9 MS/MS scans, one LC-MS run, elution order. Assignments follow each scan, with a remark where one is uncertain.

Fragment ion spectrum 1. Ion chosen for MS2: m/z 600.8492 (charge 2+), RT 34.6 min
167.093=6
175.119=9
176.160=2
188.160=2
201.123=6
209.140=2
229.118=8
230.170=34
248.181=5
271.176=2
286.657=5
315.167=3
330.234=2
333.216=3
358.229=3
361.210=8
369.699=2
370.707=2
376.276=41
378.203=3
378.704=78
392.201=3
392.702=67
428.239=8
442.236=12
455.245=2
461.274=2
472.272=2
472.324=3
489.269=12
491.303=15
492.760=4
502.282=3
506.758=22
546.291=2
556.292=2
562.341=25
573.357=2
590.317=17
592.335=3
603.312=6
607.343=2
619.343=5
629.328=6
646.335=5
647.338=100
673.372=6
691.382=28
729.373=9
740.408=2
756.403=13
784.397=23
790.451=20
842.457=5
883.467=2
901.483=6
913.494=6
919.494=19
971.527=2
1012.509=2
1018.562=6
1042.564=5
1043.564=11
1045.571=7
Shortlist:
  [+229.1629]-QNQELALR, probability 0.80
Annotated peaks:
167.093=6 [none]
175.119=9 [y1]
176.160=2 [none]
188.160=2 [none]
201.123=6 [none]
209.140=2 [none]
229.118=8 [none]
230.170=34 [whole tag]
248.181=5 [none]
271.176=2 [y2-NH3]
286.657=5 [none]
315.167=3 [none]
330.234=2 [a1]
333.216=3 [none]
358.229=3 [b1]
361.210=8 [none]
369.699=2 [none]
370.707=2 [none]
376.276=41 [none]
378.203=3 [none]
378.704=78 [none]
392.201=3 [none]
392.702=67 [none]
428.239=8 [none]
442.236=12 [none]
455.245=2 [b2-NH3]
461.274=2 [none]
472.272=2 [b2]
472.324=3 [y4]
489.269=12 [none]
491.303=15 [none]
492.760=4 [none]
502.282=3 [none]
506.758=22 [none]
546.291=2 [none]
556.292=2 [none]
562.341=25 [none]
573.357=2 [none]
590.317=17 [none]
592.335=3 [prec-NH3(2+)]
603.312=6 [none]
607.343=2 [none]
619.343=5 [none]
629.328=6 [none]
646.335=5 [none]
647.338=100 [none]
673.372=6 [none]
691.382=28 [none]
729.373=9 [b4]
740.408=2 [none]
756.403=13 [none]
784.397=23 [none]
790.451=20 [none]
842.457=5 [b5]
883.467=2 [none]
901.483=6 [none]
913.494=6 [b6]
919.494=19 [none]
971.527=2 [none]
1012.509=2 [none]
1018.562=6 [none]
1042.564=5 [none]
1043.564=11 [none]
1045.571=7 [none]
Looks chimeric with: [+229.1629]-MQTGHVEVEADK[+229.1629]/3 at m/z 601.32, with 376.276: y1 | 489.269: b2 | 491.303: y2 | 562.341: y3 | 590.317: b3 | 647.338: b4 | 691.382: y4 | 784.397: b5 | 790.451: y5 | 883.467: b6 | 919.494: y6 | 1012.509: b7 | 1018.562: y7

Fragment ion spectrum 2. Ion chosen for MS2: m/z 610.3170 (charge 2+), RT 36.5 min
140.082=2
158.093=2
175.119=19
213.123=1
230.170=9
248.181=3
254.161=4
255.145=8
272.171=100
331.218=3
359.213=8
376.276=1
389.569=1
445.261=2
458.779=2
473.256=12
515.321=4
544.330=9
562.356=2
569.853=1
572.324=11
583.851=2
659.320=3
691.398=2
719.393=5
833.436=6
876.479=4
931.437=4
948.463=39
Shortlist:
  [+229.1629]-ENVFNDPR, probability 0.95
Annotated peaks:
140.082=2 [none]
158.093=2 [y1-NH3]
175.119=19 [y1]
213.123=1 [none]
230.170=9 [whole tag]
248.181=3 [none]
254.161=4 [y2-H2O]
255.145=8 [y2-NH3]
272.171=100 [y2]
331.218=3 [a1]
359.213=8 [b1]
376.276=1 [none]
389.569=1 [none]
445.261=2 [a2]
458.779=2 [none]
473.256=12 [b2]
515.321=4 [none]
544.330=9 [a3]
562.356=2 [none]
569.853=1 [none]
572.324=11 [b3]
583.851=2 [none]
659.320=3 [none]
691.398=2 [a4]
719.393=5 [b4]
833.436=6 [b5]
876.479=4 [none]
931.437=4 [b6-NH3]
948.463=39 [b6]

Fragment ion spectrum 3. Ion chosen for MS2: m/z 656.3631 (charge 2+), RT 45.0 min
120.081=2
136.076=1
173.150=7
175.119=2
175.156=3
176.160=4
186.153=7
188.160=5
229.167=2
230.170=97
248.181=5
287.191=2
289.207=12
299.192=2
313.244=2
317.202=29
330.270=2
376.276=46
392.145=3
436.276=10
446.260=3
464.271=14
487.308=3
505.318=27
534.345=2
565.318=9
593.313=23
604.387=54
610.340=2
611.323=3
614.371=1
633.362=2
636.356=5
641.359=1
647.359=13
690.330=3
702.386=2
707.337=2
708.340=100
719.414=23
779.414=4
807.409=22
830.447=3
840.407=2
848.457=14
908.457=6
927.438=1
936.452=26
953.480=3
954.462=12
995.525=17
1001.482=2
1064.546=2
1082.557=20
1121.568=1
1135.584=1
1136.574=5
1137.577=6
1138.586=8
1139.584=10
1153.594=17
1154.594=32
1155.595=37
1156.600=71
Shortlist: unidentified

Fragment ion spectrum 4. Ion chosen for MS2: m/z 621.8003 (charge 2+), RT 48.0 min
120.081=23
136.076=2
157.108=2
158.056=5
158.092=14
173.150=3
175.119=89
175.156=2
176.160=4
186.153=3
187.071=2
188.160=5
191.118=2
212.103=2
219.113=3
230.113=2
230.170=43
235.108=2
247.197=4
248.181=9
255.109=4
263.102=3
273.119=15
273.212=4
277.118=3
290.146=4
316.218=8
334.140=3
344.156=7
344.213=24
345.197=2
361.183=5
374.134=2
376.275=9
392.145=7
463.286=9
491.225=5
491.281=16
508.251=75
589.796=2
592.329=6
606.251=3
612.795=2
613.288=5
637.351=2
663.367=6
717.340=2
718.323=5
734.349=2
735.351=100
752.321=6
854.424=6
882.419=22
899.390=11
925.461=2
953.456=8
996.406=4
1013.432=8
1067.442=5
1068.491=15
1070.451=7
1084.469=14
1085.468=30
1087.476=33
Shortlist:
  [+229.1629]-NFEDFADR, probability 0.95
Annotated peaks:
120.081=23 [F immonium]
136.076=2 [none]
157.108=2 [y1-H2O]
158.056=5 [none]
158.092=14 [y1-NH3]
173.150=3 [none]
175.119=89 [y1]
175.156=2 [none]
176.160=4 [none]
186.153=3 [none]
187.071=2 [AD internal]
188.160=5 [none]
191.118=2 [FA-CO internal]
212.103=2 [none]
219.113=3 [FA internal]
230.113=2 [none]
230.170=43 [whole tag]
235.108=2 [DF-CO internal]
247.197=4 [none]
248.181=9 [none]
255.109=4 [none]
263.102=3 [DF internal]
273.119=15 [y2-NH3]
273.212=4 [none]
277.118=3 [FE internal]
290.146=4 [y2]
316.218=8 [a1]
334.140=3 [DFA internal]
344.156=7 [y3-NH3]
344.213=24 [b1]
345.197=2 [none]
361.183=5 [y3]
374.134=2 [FED-H2O internal]
376.275=9 [none]
392.145=7 [FED internal]
463.286=9 [a2]
491.225=5 [y4-NH3]
491.281=16 [b2]
508.251=75 [y4]
589.796=2 [none]
592.329=6 [a3]
606.251=3 [y5-NH3]
612.795=2 [prec-H2O(2+)]
613.288=5 [prec-NH3(2+)]
637.351=2 [none]
663.367=6 [none]
717.340=2 [b4-H2O]
718.323=5 [b4-NH3]
734.349=2 [none]
735.351=100 [b4]
752.321=6 [y6]
854.424=6 [a5]
882.419=22 [b5]
899.390=11 [y7]
925.461=2 [a6]
953.456=8 [b6]
996.406=4 [none]
1013.432=8 [none]
1067.442=5 [none]
1068.491=15 [b7]
1070.451=7 [none]
1084.469=14 [none]
1085.468=30 [none]
1087.476=33 [none]

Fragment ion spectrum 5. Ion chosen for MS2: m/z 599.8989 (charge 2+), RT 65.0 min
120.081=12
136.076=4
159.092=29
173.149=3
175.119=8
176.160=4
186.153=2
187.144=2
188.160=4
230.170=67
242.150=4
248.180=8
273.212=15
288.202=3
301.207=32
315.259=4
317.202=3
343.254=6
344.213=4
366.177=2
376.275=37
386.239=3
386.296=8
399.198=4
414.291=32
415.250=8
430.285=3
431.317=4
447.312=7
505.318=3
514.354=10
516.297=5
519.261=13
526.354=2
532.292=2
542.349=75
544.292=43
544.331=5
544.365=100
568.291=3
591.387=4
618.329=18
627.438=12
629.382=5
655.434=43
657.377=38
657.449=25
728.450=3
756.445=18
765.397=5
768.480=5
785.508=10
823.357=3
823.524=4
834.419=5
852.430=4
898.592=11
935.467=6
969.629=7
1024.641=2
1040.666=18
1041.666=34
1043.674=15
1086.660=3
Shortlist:
  [+229.1629]-ALQLPAK[+229.1629], probability 0.95
Annotated peaks:
120.081=12 [none]
136.076=4 [none]
159.092=29 [none]
173.149=3 [none]
175.119=8 [none]
176.160=4 [none]
186.153=2 [none]
187.144=2 [none]
188.160=4 [none]
230.170=67 [whole tag]
242.150=4 [LQ internal]
248.180=8 [none]
273.212=15 [a1]
288.202=3 [none]
301.207=32 [b1]
315.259=4 [none]
317.202=3 [none]
343.254=6 [none]
344.213=4 [none]
366.177=2 [none]
376.275=37 [y1]
386.239=3 [none]
386.296=8 [a2]
399.198=4 [none]
414.291=32 [b2]
415.250=8 [none]
430.285=3 [y2-NH3]
431.317=4 [none]
447.312=7 [y2]
505.318=3 [none]
514.354=10 [a3]
516.297=5 [none]
519.261=13 [none]
526.354=2 [y3-H2O]
532.292=2 [none]
542.349=75 [b3]
544.292=43 [none]
544.331=5 [none]
544.365=100 [y3]
568.291=3 [none]
591.387=4 [prec-NH3(2+)]
618.329=18 [none]
627.438=12 [a4]
629.382=5 [none]
655.434=43 [b4]
657.377=38 [none]
657.449=25 [y4]
728.450=3 [none]
756.445=18 [none]
765.397=5 [none]
768.480=5 [y5-NH3]
785.508=10 [y5]
823.357=3 [none]
823.524=4 [b6]
834.419=5 [none]
852.430=4 [none]
898.592=11 [y6]
935.467=6 [none]
969.629=7 [none]
1024.641=2 [none]
1040.666=18 [none]
1041.666=34 [none]
1043.674=15 [none]
1086.660=3 [none]

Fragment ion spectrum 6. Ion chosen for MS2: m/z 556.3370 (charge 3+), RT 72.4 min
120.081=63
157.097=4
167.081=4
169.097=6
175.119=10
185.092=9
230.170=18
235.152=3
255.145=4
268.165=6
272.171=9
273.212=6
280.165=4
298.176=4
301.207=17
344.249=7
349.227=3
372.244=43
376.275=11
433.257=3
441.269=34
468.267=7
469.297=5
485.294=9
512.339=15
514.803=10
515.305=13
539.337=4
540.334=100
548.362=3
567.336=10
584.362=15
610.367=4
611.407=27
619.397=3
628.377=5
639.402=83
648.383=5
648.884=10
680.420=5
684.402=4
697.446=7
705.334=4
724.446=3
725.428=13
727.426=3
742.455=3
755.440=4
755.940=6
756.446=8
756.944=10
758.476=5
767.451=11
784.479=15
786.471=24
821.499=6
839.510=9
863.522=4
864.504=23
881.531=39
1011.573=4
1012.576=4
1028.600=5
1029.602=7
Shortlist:
  [+229.1629]-AALTLSRWYK[+229.1629], probability 0.35
Annotated peaks:
120.081=63 [none]
157.097=4 [none]
167.081=4 [none]
169.097=6 [none]
175.119=10 [none]
185.092=9 [none]
230.170=18 [whole tag]
235.152=3 [none]
255.145=4 [none]
268.165=6 [none]
272.171=9 [none]
273.212=6 [a1]
280.165=4 [none]
298.176=4 [none]
301.207=17 [b1]
344.249=7 [a2]
349.227=3 [none]
372.244=43 [b2]
376.275=11 [y1]
433.257=3 [none]
441.269=34 [y4(2+)]
468.267=7 [none]
469.297=5 [none]
485.294=9 [none]
512.339=15 [none]
514.803=10 [none]
515.305=13 [none]
539.337=4 [y2]
540.334=100 [none]
548.362=3 [none]
567.336=10 [none]
584.362=15 [none]
610.367=4 [none]
611.407=27 [none]
619.397=3 [none]
628.377=5 [none]
639.402=83 [none]
648.383=5 [y8(2+)]
648.884=10 [none]
680.420=5 [none]
684.402=4 [none]
697.446=7 [none]
705.334=4 [none]
724.446=3 [none]
725.428=13 [y3]
727.426=3 [none]
742.455=3 [none]
755.440=4 [none]
755.940=6 [none]
756.446=8 [none]
756.944=10 [none]
758.476=5 [none]
767.451=11 [none]
784.479=15 [none]
786.471=24 [none]
821.499=6 [none]
839.510=9 [none]
863.522=4 [none]
864.504=23 [y4-NH3]
881.531=39 [y4]
1011.573=4 [none]
1012.576=4 [none]
1028.600=5 [none]
1029.602=7 [none]

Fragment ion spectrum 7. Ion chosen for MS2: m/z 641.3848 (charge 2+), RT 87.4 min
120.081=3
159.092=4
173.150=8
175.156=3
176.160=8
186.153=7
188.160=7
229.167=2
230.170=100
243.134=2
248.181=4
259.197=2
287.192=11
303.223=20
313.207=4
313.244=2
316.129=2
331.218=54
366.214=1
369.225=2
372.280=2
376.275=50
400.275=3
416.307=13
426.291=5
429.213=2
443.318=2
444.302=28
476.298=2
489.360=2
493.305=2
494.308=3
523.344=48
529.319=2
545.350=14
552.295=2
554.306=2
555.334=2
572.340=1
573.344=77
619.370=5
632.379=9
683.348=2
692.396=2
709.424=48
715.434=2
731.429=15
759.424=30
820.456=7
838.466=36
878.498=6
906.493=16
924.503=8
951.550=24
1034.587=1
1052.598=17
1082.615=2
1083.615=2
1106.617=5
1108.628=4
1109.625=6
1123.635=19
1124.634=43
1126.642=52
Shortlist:
  [+229.1629]-TLPM[+15.9949]AFK[+229.1629], probability 0.40
Annotated peaks:
120.081=3 [F immonium]
159.092=4 [none]
173.150=8 [none]
175.156=3 [none]
176.160=8 [none]
186.153=7 [none]
188.160=7 [none]
229.167=2 [none]
230.170=100 [whole tag]
243.134=2 [none]
248.181=4 [none]
259.197=2 [none]
287.192=11 [none]
303.223=20 [a1]
313.207=4 [none]
313.244=2 [none]
316.129=2 [PM[+15.9949]A internal]
331.218=54 [b1]
366.214=1 [none]
369.225=2 [none]
372.280=2 [none]
376.275=50 [y1]
400.275=3 [none]
416.307=13 [a2]
426.291=5 [b2-H2O]
429.213=2 [LPM[+15.9949]A internal]
443.318=2 [none]
444.302=28 [b2]
476.298=2 [none]
489.360=2 [none]
493.305=2 [none]
494.308=3 [none]
523.344=48 [y2]
529.319=2 [none]
545.350=14 [none]
552.295=2 [none]
554.306=2 [none]
555.334=2 [none]
572.340=1 [none]
573.344=77 [none]
619.370=5 [none]
632.379=9 [prec-H2O(2+)]
683.348=2 [none]
692.396=2 [none]
709.424=48 [none]
715.434=2 [none]
731.429=15 [a5]
759.424=30 [b5]
820.456=7 [none]
838.466=36 [y5]
878.498=6 [a6]
906.493=16 [b6]
924.503=8 [none]
951.550=24 [y6]
1034.587=1 [none]
1052.598=17 [none]
1082.615=2 [none]
1083.615=2 [none]
1106.617=5 [none]
1108.628=4 [none]
1109.625=6 [none]
1123.635=19 [none]
1124.634=43 [none]
1126.642=52 [none]

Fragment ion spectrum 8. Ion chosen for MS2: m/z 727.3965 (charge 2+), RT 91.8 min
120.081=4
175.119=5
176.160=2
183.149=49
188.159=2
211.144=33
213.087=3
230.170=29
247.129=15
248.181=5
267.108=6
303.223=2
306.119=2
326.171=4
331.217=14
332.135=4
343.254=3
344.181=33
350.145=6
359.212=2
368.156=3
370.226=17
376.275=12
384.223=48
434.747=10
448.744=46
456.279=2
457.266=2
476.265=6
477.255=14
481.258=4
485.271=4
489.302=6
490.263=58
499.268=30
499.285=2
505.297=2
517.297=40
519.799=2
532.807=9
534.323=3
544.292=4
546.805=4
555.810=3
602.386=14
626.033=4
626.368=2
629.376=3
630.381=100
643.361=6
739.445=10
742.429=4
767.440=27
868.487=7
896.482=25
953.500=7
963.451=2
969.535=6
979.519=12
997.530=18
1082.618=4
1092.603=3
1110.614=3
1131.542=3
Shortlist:
  [+229.1629]-TWLHETLPLD, probability 0.95
Annotated peaks:
120.081=4 [none]
175.119=5 [none]
176.160=2 [none]
183.149=49 [LP-CO internal]
188.159=2 [none]
211.144=33 [LP internal]
213.087=3 [none]
230.170=29 [whole tag]
247.129=15 [y2]
248.181=5 [none]
267.108=6 [HE internal]
303.223=2 [a1]
306.119=2 [none]
326.171=4 [y3-H2O]
331.217=14 [b1]
332.135=4 [none]
343.254=3 [none]
344.181=33 [y3]
350.145=6 [HET-H2O internal]
359.212=2 [none]
368.156=3 [HET internal]
370.226=17 [none]
376.275=12 [none]
384.223=48 [none]
434.747=10 [none]
448.744=46 [b5(2+)]
456.279=2 [none]
457.266=2 [y4]
476.265=6 [none]
477.255=14 [none]
481.258=4 [none]
485.271=4 [none]
489.302=6 [a2]
490.263=58 [b6-H2O(2+)]
499.268=30 [b6(2+)]
499.285=2 [b2-H2O]
505.297=2 [none]
517.297=40 [b2]
519.799=2 [none]
532.807=9 [none]
534.323=3 [none]
544.292=4 [none]
546.805=4 [b7-H2O(2+)]
555.810=3 [b7(2+)]
602.386=14 [a3]
626.033=4 [none]
626.368=2 [none]
629.376=3 [none]
630.381=100 [b3]
643.361=6 [none]
739.445=10 [a4]
742.429=4 [none]
767.440=27 [b4]
868.487=7 [a5]
896.482=25 [b5]
953.500=7 [none]
963.451=2 [none]
969.535=6 [a6]
979.519=12 [b6-H2O]
997.530=18 [b6]
1082.618=4 [a7]
1092.603=3 [b7-H2O]
1110.614=3 [b7]
1131.542=3 [none]

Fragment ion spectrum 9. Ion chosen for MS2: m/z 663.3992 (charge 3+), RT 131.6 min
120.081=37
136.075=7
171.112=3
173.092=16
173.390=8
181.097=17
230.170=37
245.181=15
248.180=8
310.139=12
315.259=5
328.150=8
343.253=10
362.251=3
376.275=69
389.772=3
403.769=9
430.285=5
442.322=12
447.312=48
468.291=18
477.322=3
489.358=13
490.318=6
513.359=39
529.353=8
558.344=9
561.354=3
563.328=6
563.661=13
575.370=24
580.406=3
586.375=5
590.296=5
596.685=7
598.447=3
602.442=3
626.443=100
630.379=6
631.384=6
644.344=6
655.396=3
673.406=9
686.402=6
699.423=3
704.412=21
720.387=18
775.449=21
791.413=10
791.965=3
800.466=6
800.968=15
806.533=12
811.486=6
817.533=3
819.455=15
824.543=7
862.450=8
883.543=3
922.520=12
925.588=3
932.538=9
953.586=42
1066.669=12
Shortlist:
  [+229.1629]-IVALPTELFAEQAK[+229.1629], probability 0.99
Annotated peaks:
120.081=37 [F immonium]
136.075=7 [none]
171.112=3 [VA internal]
173.092=16 [none]
173.390=8 [none]
181.097=17 [none]
230.170=37 [whole tag]
245.181=15 [none]
248.180=8 [none]
310.139=12 [PTE-H2O internal]
315.259=5 [a1]
328.150=8 [PTE internal]
343.253=10 [b1]
362.251=3 [none]
376.275=69 [y1]
389.772=3 [none]
403.769=9 [none]
430.285=5 [y2-NH3]
442.322=12 [b2]
447.312=48 [y2]
468.291=18 [none]
477.322=3 [none]
489.358=13 [none]
490.318=6 [none]
513.359=39 [b3]
529.353=8 [none]
558.344=9 [y3-NH3]
561.354=3 [none]
563.328=6 [none]
563.661=13 [none]
575.370=24 [y3]
580.406=3 [none]
586.375=5 [none]
590.296=5 [none]
596.685=7 [none]
598.447=3 [a4]
602.442=3 [none]
626.443=100 [b4]
630.379=6 [none]
631.384=6 [none]
644.344=6 [none]
655.396=3 [none]
673.406=9 [none]
686.402=6 [y4-H2O]
699.423=3 [none]
704.412=21 [y4]
720.387=18 [none]
775.449=21 [y5]
791.413=10 [none]
791.965=3 [none]
800.466=6 [none]
800.968=15 [none]
806.533=12 [b6-H2O]
811.486=6 [none]
817.533=3 [none]
819.455=15 [none]
824.543=7 [b6]
862.450=8 [none]
883.543=3 [none]
922.520=12 [y6]
925.588=3 [a7]
932.538=9 [none]
953.586=42 [b7]
1066.669=12 [b8]

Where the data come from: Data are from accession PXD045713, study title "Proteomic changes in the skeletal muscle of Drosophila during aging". The sample analysed here came from Drosophila melanogaster. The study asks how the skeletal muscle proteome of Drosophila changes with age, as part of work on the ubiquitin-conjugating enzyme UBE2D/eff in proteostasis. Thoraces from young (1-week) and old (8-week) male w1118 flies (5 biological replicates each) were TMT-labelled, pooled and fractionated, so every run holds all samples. Conditions of this sample: run type: fraction series; strain: w1118; material: thorax (skeletal muscle), male; mixed conditions: age 1 week and 8 weeks; fraction: 7. The protein sample was treated with trypsin for digestion. MS2 spectra: HCD, acquired on Orbitrap Fusion.